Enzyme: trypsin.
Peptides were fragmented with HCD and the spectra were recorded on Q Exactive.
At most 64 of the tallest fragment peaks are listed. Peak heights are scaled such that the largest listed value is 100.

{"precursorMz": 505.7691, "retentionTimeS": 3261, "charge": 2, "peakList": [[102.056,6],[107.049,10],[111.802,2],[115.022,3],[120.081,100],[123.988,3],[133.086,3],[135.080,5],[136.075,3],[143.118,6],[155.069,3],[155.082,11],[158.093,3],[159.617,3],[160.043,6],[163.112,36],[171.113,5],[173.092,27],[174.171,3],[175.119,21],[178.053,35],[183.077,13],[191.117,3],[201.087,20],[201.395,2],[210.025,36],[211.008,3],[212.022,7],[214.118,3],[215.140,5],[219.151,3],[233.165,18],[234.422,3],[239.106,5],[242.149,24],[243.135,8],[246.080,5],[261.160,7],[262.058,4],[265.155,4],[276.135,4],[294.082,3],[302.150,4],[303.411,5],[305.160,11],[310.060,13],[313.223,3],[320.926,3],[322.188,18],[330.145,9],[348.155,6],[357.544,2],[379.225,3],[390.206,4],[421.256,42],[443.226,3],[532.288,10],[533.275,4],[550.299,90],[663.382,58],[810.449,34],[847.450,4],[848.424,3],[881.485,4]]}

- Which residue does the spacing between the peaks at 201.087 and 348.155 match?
  The residue mass of phenylalanine (F) is 147.068, which matches the gap of 147.068.

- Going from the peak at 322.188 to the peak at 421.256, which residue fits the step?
  The separation is 99.068, consistent with valine (V) at residue mass 99.068.

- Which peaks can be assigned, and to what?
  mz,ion
175.119,y1
322.188,y2
421.256,y3
550.299,y4
663.382,y5
810.449,y6
881.485,y7
201.087,b2
348.155,b3
158.093,y1-NH3
305.160,y2-NH3
532.288,y4-H2O
533.275,y4-NH3
183.077,b2-H2O
330.145,b3-H2O
443.226,b4-H2O
102.056,a1
173.092,a2
215.140,internal-LE-CO
233.165,internal-FL-CO
243.135,internal-LE
261.160,internal-FL
120.081,Imm-F

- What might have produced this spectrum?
  EAFLEVFR - near certain

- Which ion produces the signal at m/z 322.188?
  m/z 322.188, ion y2, the last 2 residues (FR), charge 1+.

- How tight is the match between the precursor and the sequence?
  The m/z should be 505.7689 in theory, so the error is +0.4 ppm.

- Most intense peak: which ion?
  The ion Imm-F gives the peak at m/z 120.081; it corresponds to the immonium ion of phenylalanine.